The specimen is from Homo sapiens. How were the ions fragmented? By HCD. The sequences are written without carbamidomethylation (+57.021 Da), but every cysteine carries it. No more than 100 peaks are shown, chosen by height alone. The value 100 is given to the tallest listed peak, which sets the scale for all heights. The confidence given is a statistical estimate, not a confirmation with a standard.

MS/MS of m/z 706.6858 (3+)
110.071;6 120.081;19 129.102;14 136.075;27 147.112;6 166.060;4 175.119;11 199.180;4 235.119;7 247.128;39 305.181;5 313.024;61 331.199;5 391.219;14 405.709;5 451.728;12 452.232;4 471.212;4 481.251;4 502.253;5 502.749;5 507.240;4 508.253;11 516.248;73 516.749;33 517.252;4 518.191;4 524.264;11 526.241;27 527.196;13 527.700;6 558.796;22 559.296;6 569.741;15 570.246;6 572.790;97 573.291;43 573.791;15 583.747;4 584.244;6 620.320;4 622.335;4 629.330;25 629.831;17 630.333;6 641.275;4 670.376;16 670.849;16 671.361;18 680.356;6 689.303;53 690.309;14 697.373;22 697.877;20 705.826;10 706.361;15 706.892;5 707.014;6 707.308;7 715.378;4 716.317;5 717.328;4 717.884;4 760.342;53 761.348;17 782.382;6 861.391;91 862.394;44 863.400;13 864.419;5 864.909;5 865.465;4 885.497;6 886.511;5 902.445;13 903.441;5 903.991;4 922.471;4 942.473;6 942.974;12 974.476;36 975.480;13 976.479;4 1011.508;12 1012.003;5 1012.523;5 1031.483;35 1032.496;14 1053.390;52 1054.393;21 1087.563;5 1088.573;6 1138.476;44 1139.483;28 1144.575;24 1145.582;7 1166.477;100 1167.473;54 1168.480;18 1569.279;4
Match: PHRPPTSEELLTAYGYMR (confidence 99%)
Modified residues: none | Calculated monoisotopic mass: 2117.0364 Da | Precursor error: -0.4 ppm | Matched intensity: 53% | Bond coverage: 10 of 17 | Protein: Large subunit GTPase 1 homolog (LSG1, Q9H089) | Location: 500-517 | Protein's organism: Homo sapiens | Measured neutral mass: 2117.036 Da
Marked peaks:
ion	m/z
b10²⁺	572.790
y7	861.391
b9²⁺	516.248
y5	689.303
y6	760.342
y7 M+1	862.394
b10²⁺ M+1	573.291
y8	974.476
b9	1031.483
b9²⁺ M+1	516.749
immonium Y	136.075
y4	526.241
b11²⁺	629.330
b10	1144.575
y6 M+1	761.348
b11²⁺ M+1	629.831
b12-H2O²⁺	670.849
b10²⁺ M+2	573.791
y5 M+1	690.309
b3	391.219
y7 M+2	863.400
y8 M+1	975.480
b8	902.445
b8²⁺	451.728
y16²⁺ M+1	942.974
y1	175.119
b10 M+1	1145.582
b2	235.119
b11²⁺ M+2	630.333
immonium H	110.071
y9 M+1	1088.573
y16²⁺	942.473
y9	1087.563
b8 M+1	903.441
y15²⁺	864.419
b8²⁺ M+1	452.232
y8 M+2	976.479
b9²⁺ M+2	517.252
b11-H2O²⁺	620.320
b13²⁺	715.378
b9-H2O²⁺	507.240
internal-PPTSEE	641.275